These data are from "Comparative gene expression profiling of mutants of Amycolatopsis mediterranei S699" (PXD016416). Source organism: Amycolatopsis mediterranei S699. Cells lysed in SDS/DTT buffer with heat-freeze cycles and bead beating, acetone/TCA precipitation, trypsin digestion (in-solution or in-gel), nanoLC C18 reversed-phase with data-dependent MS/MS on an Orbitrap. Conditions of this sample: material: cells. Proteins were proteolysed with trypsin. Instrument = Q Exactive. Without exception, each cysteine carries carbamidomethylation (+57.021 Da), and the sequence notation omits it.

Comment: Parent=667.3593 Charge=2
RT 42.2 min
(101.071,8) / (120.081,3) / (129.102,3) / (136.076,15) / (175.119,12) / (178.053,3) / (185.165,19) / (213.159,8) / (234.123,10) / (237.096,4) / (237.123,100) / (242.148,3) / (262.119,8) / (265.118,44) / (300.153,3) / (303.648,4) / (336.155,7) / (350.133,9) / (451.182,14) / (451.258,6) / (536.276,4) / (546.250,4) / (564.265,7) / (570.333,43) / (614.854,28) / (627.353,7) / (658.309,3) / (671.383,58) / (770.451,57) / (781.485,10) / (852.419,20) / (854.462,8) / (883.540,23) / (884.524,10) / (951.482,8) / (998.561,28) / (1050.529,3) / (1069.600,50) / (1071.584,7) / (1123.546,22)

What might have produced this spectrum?
1. TYADLVTPQGLR [99%]

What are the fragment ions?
[(237.123, "a2"), (671.383, "y6"), (770.451, "y7"), (1069.600, "y10"), (265.118, "b2"), (570.333, "y5"), (998.561, "y9"), (883.540, "y8"), (185.165, "internal-LV-28"), (136.076, "immonium Y"), (451.182, "b4"), (175.119, "y1"), (350.133, "internal-YAD"), (213.159, "internal-LV"), (101.071, "immonium Q"), (564.265, "b5"), (336.155, "b3"), (546.250, "b5-18"), (300.153, "internal-ADL")]

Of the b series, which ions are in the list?
b2, b3, b4 and b5.

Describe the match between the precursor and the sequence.
Compared with the calculated m/z (667.3592), the error amounts to +0.2 ppm.